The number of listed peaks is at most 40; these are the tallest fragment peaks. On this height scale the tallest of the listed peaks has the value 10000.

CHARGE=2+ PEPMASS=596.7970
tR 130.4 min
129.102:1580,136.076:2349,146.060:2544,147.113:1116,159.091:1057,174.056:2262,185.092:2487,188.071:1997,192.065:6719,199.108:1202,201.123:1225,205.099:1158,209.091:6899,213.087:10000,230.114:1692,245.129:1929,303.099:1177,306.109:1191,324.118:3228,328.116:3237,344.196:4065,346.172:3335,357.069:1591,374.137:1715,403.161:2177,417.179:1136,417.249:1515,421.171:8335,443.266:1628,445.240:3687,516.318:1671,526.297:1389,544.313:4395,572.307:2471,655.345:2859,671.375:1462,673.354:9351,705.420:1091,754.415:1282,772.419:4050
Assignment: TPFVVEVPDW(kyn) [fairly high, 90%]
Modifications: oxidation to kynurenine on W10
Molecular formula: C57H81N11O17
Error: -1.5 ppm
Intensity explained: 71%
Backbone bonds with an ion: 8 of 9
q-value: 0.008
Observed mass: 1191.579 Da
Peak assignments: immonium W (159.091); PD-CO internal (185.092); b2+ (199.108); y1+ (209.091); PD internal (213.087); PF internal (245.129); y2-H2O+ (306.109); y2+ (324.118); PFV internal (344.196); b3+ (346.172); y3-H2O+ (403.161); a4+ (417.249); y3+ (421.171); PFVV internal (443.266); b4+ (445.240); a5+ (516.318); b5-H2O+ (526.297); b5+ (544.313); PFVVE internal (572.307); b6-H2O+ (655.345); PFVVEV internal (671.375); b6+ (673.354); b7-H2O+ (754.415); b7+ (772.419)

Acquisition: Organism of origin: Cricetulus griseus. Conditions of this sample: strain: CHO-K1 (monoclonal antibody producing); material: cells; medium: SFM-II; treatment: 37 °C (no shift). The digestion used trypsin. The mass spectrometer used was Orbitrap Eclipse, with HCD as the fragmentation method.